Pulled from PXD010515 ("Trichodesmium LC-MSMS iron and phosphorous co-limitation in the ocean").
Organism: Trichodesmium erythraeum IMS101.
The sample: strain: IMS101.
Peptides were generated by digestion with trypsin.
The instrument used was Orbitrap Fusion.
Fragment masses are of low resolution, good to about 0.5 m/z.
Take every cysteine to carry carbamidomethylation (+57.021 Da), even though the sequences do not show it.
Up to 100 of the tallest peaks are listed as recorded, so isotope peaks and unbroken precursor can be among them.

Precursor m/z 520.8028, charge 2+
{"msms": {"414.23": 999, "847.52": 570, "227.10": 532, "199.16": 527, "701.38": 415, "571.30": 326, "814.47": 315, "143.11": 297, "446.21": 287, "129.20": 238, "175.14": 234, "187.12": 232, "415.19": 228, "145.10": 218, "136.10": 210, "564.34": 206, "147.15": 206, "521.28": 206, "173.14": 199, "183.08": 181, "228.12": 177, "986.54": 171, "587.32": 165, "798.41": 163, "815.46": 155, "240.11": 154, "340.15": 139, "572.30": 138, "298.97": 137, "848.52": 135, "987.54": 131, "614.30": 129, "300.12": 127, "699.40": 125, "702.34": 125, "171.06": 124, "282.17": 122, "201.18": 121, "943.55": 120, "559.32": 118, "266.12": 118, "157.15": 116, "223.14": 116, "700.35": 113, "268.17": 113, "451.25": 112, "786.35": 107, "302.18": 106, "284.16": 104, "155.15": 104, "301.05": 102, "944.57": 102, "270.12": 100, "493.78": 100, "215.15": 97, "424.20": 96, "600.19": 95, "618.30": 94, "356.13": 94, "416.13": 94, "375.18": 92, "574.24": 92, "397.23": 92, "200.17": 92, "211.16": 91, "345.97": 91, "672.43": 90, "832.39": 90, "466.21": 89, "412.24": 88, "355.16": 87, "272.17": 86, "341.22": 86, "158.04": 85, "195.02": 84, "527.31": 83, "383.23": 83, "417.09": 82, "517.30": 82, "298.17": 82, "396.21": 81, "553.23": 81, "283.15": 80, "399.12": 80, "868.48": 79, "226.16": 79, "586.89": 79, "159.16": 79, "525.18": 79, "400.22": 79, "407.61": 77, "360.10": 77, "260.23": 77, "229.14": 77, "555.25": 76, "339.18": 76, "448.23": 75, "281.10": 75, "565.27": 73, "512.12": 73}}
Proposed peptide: PEISSIPGIK
Assignment confidence: almost certain
Elemental formula: C47H81N11O15
Theoretical neutral mass: 1039.5914 Da
Explained intensity: 29%
Bonds covered: 8 of 9
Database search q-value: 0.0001
Protein: Peptidase S8 and S53, subtilisin, kexin, sedolisin (Tery_2362, Q112J2)
Location: 2-11
Organism: Trichodesmium erythraeum
Measured neutral mass: 1039.591 Da
Fragment assignments:
147.15  y1 +K
260.23  y2 +I
414.23  y4 +PG
527.31  y5 +I
614.30  y6 +S
701.38  y7 +S
814.47  y8 +I
407.61  y8(2+)
943.55  y9 +E
227.10  b2 +PE
340.15  b3 +I
396.21  y4-18
397.23  y4-17
199.16  a2
415.19  y4 isotope
702.34  y7 isotope
815.46  y8 isotope